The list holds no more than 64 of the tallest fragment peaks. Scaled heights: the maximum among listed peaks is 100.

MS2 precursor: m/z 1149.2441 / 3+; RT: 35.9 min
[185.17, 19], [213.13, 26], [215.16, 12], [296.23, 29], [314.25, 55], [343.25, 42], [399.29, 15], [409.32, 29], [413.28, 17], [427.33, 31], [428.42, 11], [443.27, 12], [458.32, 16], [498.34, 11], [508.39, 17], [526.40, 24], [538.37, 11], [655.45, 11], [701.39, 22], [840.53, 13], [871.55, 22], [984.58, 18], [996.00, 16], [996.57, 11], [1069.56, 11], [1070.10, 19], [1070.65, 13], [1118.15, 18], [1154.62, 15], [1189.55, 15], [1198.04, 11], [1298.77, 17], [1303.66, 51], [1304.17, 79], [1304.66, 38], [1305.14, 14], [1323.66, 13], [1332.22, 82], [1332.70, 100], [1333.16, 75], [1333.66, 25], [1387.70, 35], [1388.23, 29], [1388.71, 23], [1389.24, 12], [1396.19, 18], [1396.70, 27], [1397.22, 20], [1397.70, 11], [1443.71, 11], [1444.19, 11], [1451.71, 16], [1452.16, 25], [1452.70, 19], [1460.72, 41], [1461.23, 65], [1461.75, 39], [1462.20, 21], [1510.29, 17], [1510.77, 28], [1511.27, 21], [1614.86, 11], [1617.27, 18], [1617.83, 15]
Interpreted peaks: y3 343.25, y4 458.32, y6 701.39, y8 871.55, y9 984.58, y12 1298.77, y15 1614.86, y19²⁺ 996.00, y20²⁺ 1069.56, y22²⁺ 1154.62, y23²⁺ 1198.04, y25²⁺ 1303.66, y26²⁺ 1332.22, y27²⁺ 1396.19, y28²⁺ 1460.72, y29²⁺ 1510.29, y31²⁺ 1617.27, b2 213.13, b3 314.25, b4 427.33, b5 526.40, b6 655.45, b8 840.53, y28-H2O²⁺ 1451.71, b3-H2O 296.23, b4-H2O 409.32, b5-H2O 508.39, a2 185.17, a4 399.29, b4+i 428.42
Leading candidate: IVTLVEQGPNSGIFSSSDSNDQSVIGIKDDAPR
Confidence in the match: 99%
PTMs: none; Monoisotopic mass: 3444.7009 Da; Cleavages seen: 18 of 32; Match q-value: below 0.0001; Organism: Nitrosopumilus maritimus; Neutral mass: 3444.710 Da; Stretches of unproven order: I1-V2, P9-N10, G12-I13, S15-D18, S19-D21, Q22-V24, G26-I27, K28-D29, A31-R33

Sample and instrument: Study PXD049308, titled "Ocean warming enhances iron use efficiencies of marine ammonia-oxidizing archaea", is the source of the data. The sample was taken from Nitrosopumilus maritimus SCM1. Digestion of the proteins employed trypsin. Measurements were performed with Orbitrap Fusion as the instrument. Fragment tolerance: 0.5 m/z.